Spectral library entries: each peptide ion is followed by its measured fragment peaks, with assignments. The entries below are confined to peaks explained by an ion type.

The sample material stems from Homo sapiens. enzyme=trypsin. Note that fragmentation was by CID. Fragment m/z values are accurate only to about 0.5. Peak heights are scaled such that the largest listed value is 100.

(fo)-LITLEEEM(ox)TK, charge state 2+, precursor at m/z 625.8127
356.36(10) [b3]
395.21(14) [y3]
451.29(42) [b4-18]
452.37(9) [b4-18 13C]
469.36(14) [b4]
524.36(16) [y4]
580.31(26) [b5-18]
616.98(100) [parent-18^2+]
764.38(11) [y6-18]
782.44(48) [y6]
895.45(19) [y7]
996.58(11) [y8]
Confidence in the match: 90%